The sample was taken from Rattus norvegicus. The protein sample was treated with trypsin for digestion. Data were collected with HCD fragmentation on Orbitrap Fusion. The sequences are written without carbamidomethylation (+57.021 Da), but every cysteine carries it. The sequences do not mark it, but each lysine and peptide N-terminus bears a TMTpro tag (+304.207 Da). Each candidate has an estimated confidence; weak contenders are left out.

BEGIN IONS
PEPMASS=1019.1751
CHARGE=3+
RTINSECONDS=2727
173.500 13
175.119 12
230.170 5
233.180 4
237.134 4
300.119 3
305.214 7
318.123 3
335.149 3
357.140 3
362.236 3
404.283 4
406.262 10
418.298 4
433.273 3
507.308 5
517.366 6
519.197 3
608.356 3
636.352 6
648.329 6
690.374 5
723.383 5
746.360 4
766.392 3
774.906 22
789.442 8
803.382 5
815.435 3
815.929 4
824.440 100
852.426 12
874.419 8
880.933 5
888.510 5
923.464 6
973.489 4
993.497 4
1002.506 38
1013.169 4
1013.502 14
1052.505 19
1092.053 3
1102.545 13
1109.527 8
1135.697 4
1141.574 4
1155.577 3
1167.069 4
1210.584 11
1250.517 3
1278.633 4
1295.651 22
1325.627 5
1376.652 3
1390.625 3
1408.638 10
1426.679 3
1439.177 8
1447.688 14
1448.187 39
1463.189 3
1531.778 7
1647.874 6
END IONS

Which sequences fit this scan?
TTESEAEGPSDVPRPGPAVAGPLNSCR
P(correct): 99%

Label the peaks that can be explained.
{"y1": 175.119, "internal PSD": 300.119, "cleaved tag": 305.214, "y2-NH3": 318.123, "y2": 335.149, "internal GPSD": 357.140, "b1": 406.262, "b2": 507.308, "y4-NH3": 519.197, "a3": 608.356, "b3": 636.352, "y13++": 648.329, "b4": 723.383, "y6": 746.360, "y15-NH3++": 766.392, "y15++": 774.906, "y7": 803.382, "y16-H2O++": 815.435, "y16-NH3++": 815.929, "y16++": 824.440, "b5": 852.426, "y8": 874.419, "b14++": 880.933, "b6": 923.464, "y9": 973.489, "y20-H2O++": 993.497, "y20++": 1002.506, "precursor-H2O+++": 1013.169, "precursor-NH3+++": 1013.502, "b7": 1052.505, "y22++": 1102.545, "b8": 1109.527, "y11": 1141.574, "b21++": 1155.577, "y23++": 1167.069, "y24++": 1210.584, "y13-NH3": 1278.633, "y13": 1295.651, "y26++": 1325.627, "b11-H2O": 1390.625, "b11": 1408.638, "y15-NH3": 1531.778, "y16": 1647.874}